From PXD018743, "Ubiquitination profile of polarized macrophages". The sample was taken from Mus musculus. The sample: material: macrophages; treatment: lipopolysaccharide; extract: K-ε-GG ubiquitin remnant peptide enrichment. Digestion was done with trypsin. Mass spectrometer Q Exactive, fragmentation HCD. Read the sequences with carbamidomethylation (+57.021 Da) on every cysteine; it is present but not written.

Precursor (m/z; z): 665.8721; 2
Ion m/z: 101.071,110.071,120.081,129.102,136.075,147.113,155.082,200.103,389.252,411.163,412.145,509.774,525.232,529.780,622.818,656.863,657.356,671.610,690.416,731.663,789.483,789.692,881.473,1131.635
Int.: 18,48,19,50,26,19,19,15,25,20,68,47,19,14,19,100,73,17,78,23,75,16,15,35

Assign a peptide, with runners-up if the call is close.
QANDLVSTLK[GG]K
Confidence: secure, 98%

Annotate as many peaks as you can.
101.071 [a1] | 129.102 [y1-H2O] | 147.113 [y1] | 200.103 [b2] | 389.252 [y2] | 411.163 [b4-H2O] | 412.145 [b4-NH3] | 525.232 [b5-NH3] | 656.863 [prec-H2O++] | 657.356 [prec-NH3++] | 690.416 [y5] | 789.483 [y6] | 1131.635 [y9]

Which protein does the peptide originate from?
Unconventional myosin-If (Myo1f, P70248), residues 566 to 576.

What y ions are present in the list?
y1, y2, y5, y6 and y9.

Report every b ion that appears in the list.
b2.

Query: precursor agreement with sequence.
We calculate m/z 665.8699, so the error is +3.3 ppm.